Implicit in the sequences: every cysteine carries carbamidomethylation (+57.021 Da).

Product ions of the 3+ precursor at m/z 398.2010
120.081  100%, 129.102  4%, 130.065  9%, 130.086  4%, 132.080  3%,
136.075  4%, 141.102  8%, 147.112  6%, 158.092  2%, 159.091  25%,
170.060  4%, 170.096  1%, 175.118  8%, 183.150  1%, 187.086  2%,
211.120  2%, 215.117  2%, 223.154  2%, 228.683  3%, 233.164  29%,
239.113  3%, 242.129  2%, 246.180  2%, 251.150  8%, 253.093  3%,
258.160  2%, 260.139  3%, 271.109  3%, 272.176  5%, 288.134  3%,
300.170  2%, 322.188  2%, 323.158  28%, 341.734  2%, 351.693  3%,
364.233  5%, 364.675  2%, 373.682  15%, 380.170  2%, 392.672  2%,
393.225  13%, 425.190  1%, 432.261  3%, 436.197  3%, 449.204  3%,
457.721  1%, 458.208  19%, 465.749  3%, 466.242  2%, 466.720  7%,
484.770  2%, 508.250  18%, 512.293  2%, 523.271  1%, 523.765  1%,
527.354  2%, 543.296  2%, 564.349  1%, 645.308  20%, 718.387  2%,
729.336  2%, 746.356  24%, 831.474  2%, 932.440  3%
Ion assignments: y1 +R = 175.118, y2 +F = 322.188, y3 +A = 393.225, y4 +D = 508.250, y5 +H = 645.308, y5^2 = 323.158, y6 +T = 746.356, y6^2 = 373.682, y7 +W = 932.440, y7^2 = 466.720, y8^2 +I = 523.271, y1-NH3 = 158.092, y6-NH3 = 729.336, y6-H2O^2 = 364.675, y7-H2O^2 = 457.721, y7-NH3^2 = 458.208, a2 = 233.164, internal TH-CO = 211.120, internal TH = 239.113, internal HD = 253.093, internal WT-CO = 260.139, internal IW-CO = 272.176, internal WT = 288.134, internal IW = 300.170, internal WTH = 425.190, Imm-F = 120.081, Imm-W = 159.091
Candidate: FIWTHDAFR, probability 0.99
PTMs: none | Chemical formula: C58H77N15O13 | Mass error: -1.1 ppm | Intensity explained: 75% | Bond coverage: 8 of 8 | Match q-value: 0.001 | Residues the ladder does not order: none
Likely also present: LLHLSAQWVK (3+), giving y1 = 147.112, y2 = 246.180, b3 = 364.233, y3 = 432.261, b5 = 564.349, y6 = 718.387, y7 = 831.474

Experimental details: Proteolysis: trypsin. These are HCD spectra acquired on Q Exactive HF.